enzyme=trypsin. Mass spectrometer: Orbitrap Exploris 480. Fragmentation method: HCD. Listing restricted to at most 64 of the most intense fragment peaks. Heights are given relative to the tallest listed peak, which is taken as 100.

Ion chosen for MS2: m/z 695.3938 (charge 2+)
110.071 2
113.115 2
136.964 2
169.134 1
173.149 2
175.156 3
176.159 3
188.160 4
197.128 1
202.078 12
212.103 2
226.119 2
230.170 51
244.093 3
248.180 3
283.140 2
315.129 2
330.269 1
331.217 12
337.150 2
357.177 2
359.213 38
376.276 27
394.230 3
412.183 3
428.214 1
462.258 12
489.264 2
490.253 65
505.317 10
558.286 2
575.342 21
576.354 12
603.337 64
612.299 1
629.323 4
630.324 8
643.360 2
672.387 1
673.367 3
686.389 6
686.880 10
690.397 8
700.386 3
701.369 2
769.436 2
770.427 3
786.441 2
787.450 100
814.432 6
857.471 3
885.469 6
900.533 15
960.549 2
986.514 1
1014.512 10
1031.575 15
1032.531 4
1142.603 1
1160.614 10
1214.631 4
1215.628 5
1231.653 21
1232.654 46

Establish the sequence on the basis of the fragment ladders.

The uncharged mass of the precursor at m/z 695.3938 (2+) is 1388.773 Da.

From a start of water plus a proton (19.018), the y ions read from the C-terminal end:
y1 376.276: +357.258 = K(+229.16)
y2 505.317: +129.041 = E
y3 576.354: +71.037 = A
y4 690.397: +114.043 = N
y5 787.450: +97.053 = P
y6 900.533: +113.083 = L/I
y7 1031.575: +131.042 = M
From: last y ion; to: whole peptide (MH+); difference: 358.21 = E with the terminal +229.16

With a proton (1.007) as the starting point, the b ladder from the N-terminus reads:
b1 359.213: +358.206 = E with the terminal +229.16
b2 490.253: +131.040 = M
b3 603.337: +113.084 = L/I
b4 700.386: +97.049 = P
b5 814.432: +114.046 = N
b6 885.469: +71.037 = A
b7 1014.512: +129.043 = E
Subtracting water and the last b ion from MH+: 357.26 = K(+229.16)

Result: [+229.1629]-EMLPNAEK[+229.1629], 1388.774 Da (calculated). The masses do not tell L from I, so that choice is not read from the ladders.

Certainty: near certain
Peak labels:
ion	m/z
int. PN	212.103
whole tag	230.170
int. PNA	283.140
int. NAE	315.129
a1	331.217
b1	359.213
y1	376.276
y5^2+	394.230
int. PNAE	412.183
a2	462.258
b2	490.253
y2	505.317
a3	575.342
y3	576.354
b3	603.337
y4-H2O	672.387
y4-NH3	673.367
parent-H2O^2+	686.389
parent-NH3^2+	686.880
y4	690.397
b4	700.386
y5-H2O	769.436
y5-NH3	770.427
a5	786.441
y5	787.450
b5	814.432
a6	857.471
b6	885.469
y6	900.533
a7	986.514
b7	1014.512
y7	1031.575